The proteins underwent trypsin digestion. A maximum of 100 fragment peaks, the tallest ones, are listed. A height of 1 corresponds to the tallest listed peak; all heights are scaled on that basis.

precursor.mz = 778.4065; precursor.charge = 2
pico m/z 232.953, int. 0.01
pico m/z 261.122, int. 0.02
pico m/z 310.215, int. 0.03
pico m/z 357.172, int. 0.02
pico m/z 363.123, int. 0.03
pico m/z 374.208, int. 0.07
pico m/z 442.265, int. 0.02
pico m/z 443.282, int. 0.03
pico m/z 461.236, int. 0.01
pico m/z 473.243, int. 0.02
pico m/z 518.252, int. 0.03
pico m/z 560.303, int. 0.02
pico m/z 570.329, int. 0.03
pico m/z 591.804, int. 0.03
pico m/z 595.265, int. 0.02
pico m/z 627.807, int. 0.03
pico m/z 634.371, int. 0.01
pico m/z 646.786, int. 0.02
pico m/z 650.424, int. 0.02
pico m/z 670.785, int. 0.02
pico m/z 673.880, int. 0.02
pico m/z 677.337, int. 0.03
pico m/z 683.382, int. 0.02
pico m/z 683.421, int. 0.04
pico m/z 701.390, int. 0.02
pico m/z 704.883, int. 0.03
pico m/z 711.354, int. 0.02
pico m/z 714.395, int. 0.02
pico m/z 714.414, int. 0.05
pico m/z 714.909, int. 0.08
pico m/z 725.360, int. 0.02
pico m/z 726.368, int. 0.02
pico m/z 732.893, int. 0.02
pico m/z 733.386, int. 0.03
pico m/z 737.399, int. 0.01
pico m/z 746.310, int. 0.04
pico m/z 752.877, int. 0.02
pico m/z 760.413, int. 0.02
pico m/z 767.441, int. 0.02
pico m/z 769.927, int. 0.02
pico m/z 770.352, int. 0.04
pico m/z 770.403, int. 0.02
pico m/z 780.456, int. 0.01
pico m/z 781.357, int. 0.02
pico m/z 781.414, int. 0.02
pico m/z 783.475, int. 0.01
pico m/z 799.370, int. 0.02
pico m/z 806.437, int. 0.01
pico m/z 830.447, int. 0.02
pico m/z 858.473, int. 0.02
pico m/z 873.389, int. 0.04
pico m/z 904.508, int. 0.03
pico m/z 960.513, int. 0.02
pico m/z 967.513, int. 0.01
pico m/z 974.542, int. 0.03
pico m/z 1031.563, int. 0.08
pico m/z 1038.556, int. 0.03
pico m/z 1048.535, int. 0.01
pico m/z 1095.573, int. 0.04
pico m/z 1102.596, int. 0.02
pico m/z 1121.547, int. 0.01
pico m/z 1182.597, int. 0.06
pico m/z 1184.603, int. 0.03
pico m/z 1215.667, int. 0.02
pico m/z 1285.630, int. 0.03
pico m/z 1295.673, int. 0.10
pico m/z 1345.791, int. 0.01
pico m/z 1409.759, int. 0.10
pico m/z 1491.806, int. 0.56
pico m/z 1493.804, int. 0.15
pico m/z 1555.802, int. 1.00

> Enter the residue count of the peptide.
14 residues.

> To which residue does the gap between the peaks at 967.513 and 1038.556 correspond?
Delta = 71.043; match: alanine (A) (residue mass 71.037).

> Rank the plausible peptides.
M[+15.9949]LLSGAHM[+15.9949]LQGIPR [0.99]

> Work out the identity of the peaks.
b2 261.12 | b3 374.21 | b4 461.24 | b5 518.25 | y5 570.33 | y11(2+) 591.80 | y6 683.42 | y13(2+) 704.88 | b7 726.37 | y7 830.45 | b8 873.39 | y8 967.51 | y9-64 974.54 | y10-64 1031.56 | y9 1038.56 | y10 1095.57 | y11 1182.60 | y12 1295.67 | precursor 1555.80

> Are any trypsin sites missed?
Missed cleavages: none.

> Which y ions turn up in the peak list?
y5, y6, y7, y8, y9, y10, y11, y12 and y13.

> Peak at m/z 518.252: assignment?
m/z 518.252 is due to b5, that is, the first 5 residues (MLLSG), charge 1+.

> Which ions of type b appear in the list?
b2, b3, b4, b5, b7 and b8.